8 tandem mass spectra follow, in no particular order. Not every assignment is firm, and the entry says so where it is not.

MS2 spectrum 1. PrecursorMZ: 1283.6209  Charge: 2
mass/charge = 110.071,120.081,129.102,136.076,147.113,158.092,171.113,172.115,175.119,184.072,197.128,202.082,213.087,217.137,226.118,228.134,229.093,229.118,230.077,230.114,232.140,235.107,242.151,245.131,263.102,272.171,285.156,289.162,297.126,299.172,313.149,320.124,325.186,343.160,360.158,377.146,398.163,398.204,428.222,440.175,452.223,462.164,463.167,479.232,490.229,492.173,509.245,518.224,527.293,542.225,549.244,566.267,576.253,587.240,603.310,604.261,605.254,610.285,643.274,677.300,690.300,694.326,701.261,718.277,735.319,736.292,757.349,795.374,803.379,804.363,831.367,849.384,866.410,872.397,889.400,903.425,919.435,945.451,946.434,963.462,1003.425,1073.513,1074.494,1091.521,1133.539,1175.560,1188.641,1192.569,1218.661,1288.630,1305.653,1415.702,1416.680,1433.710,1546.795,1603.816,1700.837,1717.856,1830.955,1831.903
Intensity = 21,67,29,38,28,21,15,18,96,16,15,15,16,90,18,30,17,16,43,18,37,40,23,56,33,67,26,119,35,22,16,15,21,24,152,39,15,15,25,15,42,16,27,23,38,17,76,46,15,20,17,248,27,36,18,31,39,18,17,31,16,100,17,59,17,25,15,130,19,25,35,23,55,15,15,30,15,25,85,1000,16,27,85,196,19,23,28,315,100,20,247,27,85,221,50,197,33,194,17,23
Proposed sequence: MLDFNN[Deamidated]INGLQLTQPATQGGYGGR [about even]; MLDFN[Deamidated]NINGLQLTQPATQGGYGGR [about even]
Too few site-determining ions to place the modification firmly.
Interpreted peaks under the best match: {"Imm-F": 120.08, "Imm-Y": 136.08, "y_1-17": 158.09, "int GL": 171.11, "y_1": 175.12, "int NN[Deamidated]-28": 202.08, "a_2": 217.14, "int QP": 226.12, "int IN": 228.13, "int LD": 229.12, "int NN[Deamidated]": 230.08, "int TQ": 230.11, "y_2": 232.14, "int DF-28": 235.11, "int LQ": 242.15, "b_2": 245.13, "int DF": 263.10, "int ING": 285.16, "y_3": 289.16, "int GLQ": 299.17, "int NN[Deamidated]I": 343.16, "b_3": 360.16, "int DFN": 377.15, "int TQPA": 398.20, "y_4": 452.22, "int LDFN": 490.23, "int DFNN[Deamidated]": 492.17, "y_5": 509.25, "y_6-17": 549.24, "y_6": 566.27, "y_7-17": 677.30, "y_7": 694.33, "b_6": 736.29, "y_8": 795.37, "b_7-18": 831.37, "b_7": 849.38, "y_9": 866.41, "y_10-18": 945.45, "y_10-17": 946.43, "y_10": 963.46, "b_9-17": 1003.43, "y_11-18": 1073.51, "y_11-17": 1074.49, "y_11": 1091.52, "y_12": 1192.57, "y_13-17": 1288.63, "y_13": 1305.65, "y_14-18": 1415.70, "y_14-17": 1416.68, "y_14": 1433.71, "y_15": 1546.80, "y_16": 1603.82, "b_15": 1700.84, "y_17": 1717.86, "y_18": 1830.96}

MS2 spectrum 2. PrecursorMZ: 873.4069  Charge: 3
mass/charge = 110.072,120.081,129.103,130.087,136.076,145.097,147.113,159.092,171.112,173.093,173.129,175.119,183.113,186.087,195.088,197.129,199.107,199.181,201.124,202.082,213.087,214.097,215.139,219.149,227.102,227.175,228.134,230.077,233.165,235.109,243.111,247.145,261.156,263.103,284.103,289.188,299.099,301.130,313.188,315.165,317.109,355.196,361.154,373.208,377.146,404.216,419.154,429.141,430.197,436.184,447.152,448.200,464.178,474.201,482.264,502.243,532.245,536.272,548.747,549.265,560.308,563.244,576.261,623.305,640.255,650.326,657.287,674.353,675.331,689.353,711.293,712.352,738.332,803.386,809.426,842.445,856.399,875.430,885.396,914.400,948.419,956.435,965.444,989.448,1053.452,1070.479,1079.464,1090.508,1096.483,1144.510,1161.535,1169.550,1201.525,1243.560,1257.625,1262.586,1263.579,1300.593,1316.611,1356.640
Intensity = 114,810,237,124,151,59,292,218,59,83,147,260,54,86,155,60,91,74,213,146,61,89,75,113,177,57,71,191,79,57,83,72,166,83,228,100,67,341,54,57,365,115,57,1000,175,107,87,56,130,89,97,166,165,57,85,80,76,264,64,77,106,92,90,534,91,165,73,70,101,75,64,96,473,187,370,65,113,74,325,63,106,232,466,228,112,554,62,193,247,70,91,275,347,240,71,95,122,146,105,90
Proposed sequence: GHLDNISNNMFITATN[Deamidated]AENGELNK [more likely than not]; GHLDNISNNMFITATNAEN[Deamidated]GELNK [less likely]
Too few site-determining ions to place the modification firmly.
Interpreted peaks under the best match: {"Imm-H": 110.07, "Imm-F": 120.08, "y_1-18": 129.10, "y_1-17": 130.09, "y_1": 147.11, "b_2": 195.09, "y_2": 261.16, "int NIS": 315.17, "int DNIS": 430.20, "b_10^2": 548.75, "y_5": 560.31, "b_6": 650.33, "y_6": 674.35, "y_7": 803.39, "b_9-17": 948.42, "b_9": 965.44, "y_9": 989.45, "b_10-17": 1079.46, "y_10": 1090.51, "b_10": 1096.48, "y_11-17": 1144.51, "y_11": 1161.54, "b_11": 1243.56, "y_12": 1262.59, "y_12 iso1": 1263.58, "b_12": 1356.64}

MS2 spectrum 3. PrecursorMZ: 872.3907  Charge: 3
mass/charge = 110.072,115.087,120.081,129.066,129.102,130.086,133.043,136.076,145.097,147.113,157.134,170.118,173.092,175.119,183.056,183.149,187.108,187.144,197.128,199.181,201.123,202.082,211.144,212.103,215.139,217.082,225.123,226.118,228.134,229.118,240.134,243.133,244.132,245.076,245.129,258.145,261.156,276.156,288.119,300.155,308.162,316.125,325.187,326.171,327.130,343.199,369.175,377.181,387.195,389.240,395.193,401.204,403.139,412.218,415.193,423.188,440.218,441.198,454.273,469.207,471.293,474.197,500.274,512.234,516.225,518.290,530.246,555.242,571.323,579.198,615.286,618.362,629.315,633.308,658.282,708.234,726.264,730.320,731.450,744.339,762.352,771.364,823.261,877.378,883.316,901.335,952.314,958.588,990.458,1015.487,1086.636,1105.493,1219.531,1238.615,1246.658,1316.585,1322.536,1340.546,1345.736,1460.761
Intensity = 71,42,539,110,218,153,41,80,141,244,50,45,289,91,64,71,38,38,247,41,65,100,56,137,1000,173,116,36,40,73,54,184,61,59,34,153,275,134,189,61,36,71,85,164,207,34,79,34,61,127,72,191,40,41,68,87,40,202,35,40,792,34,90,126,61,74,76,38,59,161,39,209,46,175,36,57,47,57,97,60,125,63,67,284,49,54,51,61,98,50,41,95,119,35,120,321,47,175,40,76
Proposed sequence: no peptide assigned

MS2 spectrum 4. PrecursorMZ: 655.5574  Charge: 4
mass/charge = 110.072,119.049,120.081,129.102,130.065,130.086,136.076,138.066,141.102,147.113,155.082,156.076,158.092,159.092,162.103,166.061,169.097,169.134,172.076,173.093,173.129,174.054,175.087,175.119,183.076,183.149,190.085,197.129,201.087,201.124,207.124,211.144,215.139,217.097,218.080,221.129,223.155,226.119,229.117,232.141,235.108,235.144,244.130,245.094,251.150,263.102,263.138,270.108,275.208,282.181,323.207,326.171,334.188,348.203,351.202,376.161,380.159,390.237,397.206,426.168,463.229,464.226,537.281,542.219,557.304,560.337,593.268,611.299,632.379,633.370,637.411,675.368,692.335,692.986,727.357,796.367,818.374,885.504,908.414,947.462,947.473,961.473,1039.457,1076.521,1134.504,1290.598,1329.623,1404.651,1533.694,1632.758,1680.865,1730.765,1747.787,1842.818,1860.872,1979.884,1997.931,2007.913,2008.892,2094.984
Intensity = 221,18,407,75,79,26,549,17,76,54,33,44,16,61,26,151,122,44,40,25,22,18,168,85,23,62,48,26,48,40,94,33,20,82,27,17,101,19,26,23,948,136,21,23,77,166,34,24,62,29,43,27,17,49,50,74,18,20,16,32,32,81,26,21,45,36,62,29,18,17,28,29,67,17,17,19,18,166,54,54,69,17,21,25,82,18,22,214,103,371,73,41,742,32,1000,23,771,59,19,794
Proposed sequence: DFYVPHIDVENRPESEVEAW[Dioxidation]R [highly likely]
Interpreted peaks: {"Imm-H": 110.07, "Imm-F": 120.08, "Imm-Y": 136.08, "y_1-17": 158.09, "Imm-W": 159.09, "int VP-28": 169.13, "int EA-28": 173.09, "y_1": 175.12, "int EA-18": 183.08, "int VP": 197.13, "int EA": 201.09, "int ID-28": 201.12, "int HI-28": 223.16, "int ID": 229.12, "a_2": 235.11, "int YV-28": 235.14, "b_2-18": 245.09, "int HI": 251.15, "b_2": 263.10, "int YV": 263.14, "int VPH": 334.19, "int PHI": 348.20, "y_2-17": 376.16, "b_3": 426.17, "int PHID": 463.23, "y_3": 464.23, "y_4": 593.27, "y_5": 692.34, "y_7": 908.41, "y_9": 1134.50, "y_10": 1290.60, "b_11": 1329.62, "y_11": 1404.65, "y_12": 1533.69, "y_13": 1632.76, "y_14-17": 1730.77, "y_14": 1747.79, "y_15": 1860.87, "y_16": 1997.93, "y_17": 2094.98}

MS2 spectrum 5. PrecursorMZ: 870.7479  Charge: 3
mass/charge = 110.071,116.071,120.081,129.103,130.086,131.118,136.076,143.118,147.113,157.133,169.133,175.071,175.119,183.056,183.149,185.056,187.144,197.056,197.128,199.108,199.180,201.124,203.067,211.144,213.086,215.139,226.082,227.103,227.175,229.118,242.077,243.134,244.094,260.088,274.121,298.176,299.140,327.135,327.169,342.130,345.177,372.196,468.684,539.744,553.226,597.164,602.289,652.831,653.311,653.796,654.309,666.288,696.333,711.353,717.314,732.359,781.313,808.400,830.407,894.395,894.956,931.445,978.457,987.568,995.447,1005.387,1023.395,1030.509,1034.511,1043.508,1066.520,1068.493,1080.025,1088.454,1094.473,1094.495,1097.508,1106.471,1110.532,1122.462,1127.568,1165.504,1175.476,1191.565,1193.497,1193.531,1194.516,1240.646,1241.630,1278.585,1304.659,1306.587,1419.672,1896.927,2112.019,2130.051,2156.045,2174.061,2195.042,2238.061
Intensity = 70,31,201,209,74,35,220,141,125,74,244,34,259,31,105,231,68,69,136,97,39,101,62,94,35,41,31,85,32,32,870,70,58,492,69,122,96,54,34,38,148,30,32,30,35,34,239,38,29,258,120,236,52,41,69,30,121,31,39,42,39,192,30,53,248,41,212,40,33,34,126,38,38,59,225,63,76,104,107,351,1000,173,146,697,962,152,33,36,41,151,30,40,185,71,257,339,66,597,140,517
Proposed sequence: DSGLPEDSLAVAILPVTLDTEM[Oxidation]NR with a calcium ion in place of two protons (+37.947 Da); the site is not settled [highly likely]
Interpreted peaks: {"int PV-28": 169.13, "a_2": 175.07, "y_1": 175.12, "int LP-28": 183.15, "b_2-18": 185.06, "int TL-28": 187.14, "int PV": 197.13, "int IL-28": 199.18, "int SL": 201.12, "b_2": 203.07, "int LP": 211.14, "int TL": 215.14, "int IL": 227.18, "int LD": 229.12, "b_3-18": 242.08, "b_3": 260.09, "y_4-18^2": 274.12, "int PVT": 298.18, "y_5-64": 602.29, "y_11^2": 652.83, "y_5": 666.29, "y_6-64": 717.31, "y_6": 781.31, "y_7": 894.40, "y_8-64": 931.45, "y_8": 995.45, "b_10-18": 1005.39, "b_10": 1023.40, "a_11": 1094.47, "y_20-18^2": 1110.53, "b_11": 1122.46, "y_10-64": 1127.57, "a_12": 1165.50, "b_12-18": 1175.48, "y_10": 1191.57, "b_12": 1193.50, "y_11-64": 1240.65, "a_13": 1278.59, "y_11": 1304.66, "b_13": 1306.59, "b_14": 1419.67, "y_20-64": 2174.06, "y_20": 2238.06}

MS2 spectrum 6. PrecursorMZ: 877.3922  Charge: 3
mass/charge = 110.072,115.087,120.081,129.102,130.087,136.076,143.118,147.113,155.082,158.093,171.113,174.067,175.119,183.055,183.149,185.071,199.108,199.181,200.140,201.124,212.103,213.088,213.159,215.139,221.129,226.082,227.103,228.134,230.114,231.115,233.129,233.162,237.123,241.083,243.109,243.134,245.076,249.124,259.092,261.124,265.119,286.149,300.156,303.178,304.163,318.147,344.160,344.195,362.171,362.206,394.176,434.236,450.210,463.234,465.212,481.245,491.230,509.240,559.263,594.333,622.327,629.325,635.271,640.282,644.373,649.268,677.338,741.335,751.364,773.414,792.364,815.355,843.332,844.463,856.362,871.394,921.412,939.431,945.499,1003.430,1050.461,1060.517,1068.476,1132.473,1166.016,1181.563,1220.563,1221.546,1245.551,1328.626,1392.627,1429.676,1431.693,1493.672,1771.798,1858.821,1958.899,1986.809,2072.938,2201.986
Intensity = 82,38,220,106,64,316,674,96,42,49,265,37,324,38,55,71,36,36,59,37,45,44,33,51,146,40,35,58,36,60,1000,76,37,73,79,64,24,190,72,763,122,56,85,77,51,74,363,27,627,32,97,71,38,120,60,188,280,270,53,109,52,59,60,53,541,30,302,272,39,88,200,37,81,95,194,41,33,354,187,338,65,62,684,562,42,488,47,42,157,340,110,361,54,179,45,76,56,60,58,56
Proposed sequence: not identified

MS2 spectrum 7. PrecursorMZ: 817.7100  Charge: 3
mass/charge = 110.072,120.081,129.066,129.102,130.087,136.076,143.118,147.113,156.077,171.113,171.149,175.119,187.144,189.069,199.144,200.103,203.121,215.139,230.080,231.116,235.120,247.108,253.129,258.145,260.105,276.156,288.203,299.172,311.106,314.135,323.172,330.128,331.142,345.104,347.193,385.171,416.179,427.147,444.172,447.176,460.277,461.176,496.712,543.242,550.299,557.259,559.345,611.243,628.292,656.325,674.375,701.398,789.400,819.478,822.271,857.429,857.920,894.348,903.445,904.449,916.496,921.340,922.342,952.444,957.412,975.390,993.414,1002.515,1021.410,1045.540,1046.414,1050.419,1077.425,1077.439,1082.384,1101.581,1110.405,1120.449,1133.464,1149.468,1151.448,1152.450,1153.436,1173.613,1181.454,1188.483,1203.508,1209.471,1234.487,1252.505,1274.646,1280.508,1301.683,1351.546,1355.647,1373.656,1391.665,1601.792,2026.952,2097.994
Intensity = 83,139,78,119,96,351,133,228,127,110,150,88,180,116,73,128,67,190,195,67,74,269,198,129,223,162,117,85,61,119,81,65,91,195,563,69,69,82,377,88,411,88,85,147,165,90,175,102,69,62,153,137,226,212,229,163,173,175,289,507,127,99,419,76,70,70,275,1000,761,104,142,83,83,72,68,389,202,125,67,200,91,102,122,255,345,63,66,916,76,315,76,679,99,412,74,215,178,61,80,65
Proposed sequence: YM[Oxidation]N[Deamidated]GHSDVVMGAAVVNDDVIAEK [highly likely]
Interpreted peaks: {"Imm-H": 110.07, "y_1-18": 129.10, "y_1-17": 130.09, "Imm-Y": 136.08, "y_1": 147.11, "int GAA": 200.10, "b_2-64": 247.11, "y_2-18": 258.15, "int MGA": 260.11, "y_2": 276.16, "int GAAV": 299.17, "b_2": 311.11, "int DDV": 330.13, "int MGAA": 331.14, "int NDD": 345.10, "y_3": 347.19, "int VNDD": 444.17, "y_4": 460.28, "b_8^2": 461.18, "y_5": 559.35, "y_6": 674.38, "y_7": 789.40, "b_7": 822.27, "y_8": 903.45, "b_8": 921.34, "y_9": 1002.52, "y_10": 1101.58, "b_10": 1151.45, "b_10 iso1": 1152.45}

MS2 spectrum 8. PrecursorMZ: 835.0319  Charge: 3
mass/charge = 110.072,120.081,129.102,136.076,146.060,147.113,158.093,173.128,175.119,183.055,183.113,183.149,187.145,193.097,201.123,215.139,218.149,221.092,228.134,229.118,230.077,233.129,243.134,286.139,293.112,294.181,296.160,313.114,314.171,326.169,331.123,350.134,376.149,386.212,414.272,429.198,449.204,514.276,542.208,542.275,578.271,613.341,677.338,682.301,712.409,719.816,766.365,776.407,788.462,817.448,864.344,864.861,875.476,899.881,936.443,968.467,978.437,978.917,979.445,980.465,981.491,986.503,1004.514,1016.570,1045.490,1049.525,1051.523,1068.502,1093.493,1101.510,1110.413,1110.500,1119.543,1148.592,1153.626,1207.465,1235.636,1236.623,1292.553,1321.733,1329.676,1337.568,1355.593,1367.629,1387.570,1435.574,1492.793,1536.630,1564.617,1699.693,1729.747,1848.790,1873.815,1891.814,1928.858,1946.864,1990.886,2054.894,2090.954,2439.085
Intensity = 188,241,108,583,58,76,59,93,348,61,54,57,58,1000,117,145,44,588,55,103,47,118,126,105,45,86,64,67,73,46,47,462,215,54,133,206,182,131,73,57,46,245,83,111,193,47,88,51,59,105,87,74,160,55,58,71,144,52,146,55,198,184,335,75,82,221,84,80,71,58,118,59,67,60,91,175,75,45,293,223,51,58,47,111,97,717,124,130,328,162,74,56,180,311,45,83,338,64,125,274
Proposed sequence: GYEVVYMTEPIDEYVVQQM[Oxidation]R, carrying a calcium ion in place of two protons (+37.947 Da) at an undetermined site [highly likely]
Interpreted peaks: {"Imm-Y": 136.08, "y_1-17": 158.09, "y_1": 175.12, "a_2": 193.10, "b_2": 221.09, "int PID": 326.17, "b_3": 350.13, "y_3-64": 386.21, "b_4": 449.20, "y_4-64": 514.28, "y_4": 578.27, "y_5-64": 613.34, "y_5": 677.34, "y_6-64": 712.41, "y_6": 776.41, "y_7-64": 875.48, "y_8-64": 1004.51, "b_9": 1110.41, "y_9-64": 1119.54, "b_10": 1207.47, "y_11-64": 1329.68, "b_12": 1435.57, "a_13": 1536.63, "b_13": 1564.62, "y_15-64": 1891.81, "y_16-64": 1990.89, "y_16": 2054.89}

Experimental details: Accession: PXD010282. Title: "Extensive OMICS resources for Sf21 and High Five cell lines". The study's record names Spodoptera frugiperda and Trichoplusia ni. Digested with trypsin. Peaks come from MaxQuant's processed lists, in which most multiply charged fragments are given as 1+.